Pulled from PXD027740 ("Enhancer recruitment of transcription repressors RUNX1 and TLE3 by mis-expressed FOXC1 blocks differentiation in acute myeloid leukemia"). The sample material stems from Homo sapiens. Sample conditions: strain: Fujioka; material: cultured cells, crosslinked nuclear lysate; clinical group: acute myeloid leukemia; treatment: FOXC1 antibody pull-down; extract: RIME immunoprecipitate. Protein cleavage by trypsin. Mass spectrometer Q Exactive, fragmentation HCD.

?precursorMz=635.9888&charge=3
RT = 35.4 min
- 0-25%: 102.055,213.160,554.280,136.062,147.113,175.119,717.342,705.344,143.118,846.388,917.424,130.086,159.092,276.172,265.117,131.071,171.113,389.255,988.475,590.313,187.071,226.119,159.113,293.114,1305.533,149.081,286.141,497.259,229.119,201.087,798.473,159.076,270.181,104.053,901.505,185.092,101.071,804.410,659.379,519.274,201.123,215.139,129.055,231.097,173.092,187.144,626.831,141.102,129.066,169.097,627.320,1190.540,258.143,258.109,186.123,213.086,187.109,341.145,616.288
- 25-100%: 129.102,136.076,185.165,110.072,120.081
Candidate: FKIVLDSDAAEYGGHQR - very high, 99%
Elemental formula: C84H128N24O27
Theoretical neutral mass: 1904.9381 Da
Intensity explained: 37%
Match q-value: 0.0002
From protein: 1,4-alpha-glucan-branching enzyme (GBE1, Q04446)
Position in protein: 646-662
Neutral mass: 1904.945 Da
Identified fragments: [(136.076, "imm. Y"), (110.072, "imm. H"), (120.081, "imm. F"), (102.055, "imm. E"), (554.280, "y5"), (175.119, "y1"), (717.342, "y6"), (705.344, "b13++"), (846.388, "y7"), (917.424, "y8"), (276.172, "b2"), (389.255, "b3"), (1305.533, "y12"), (497.259, "y4"), (101.071, "imm. Q"), (258.109, "int(DAA)"), (186.123, "b3-H2O++")]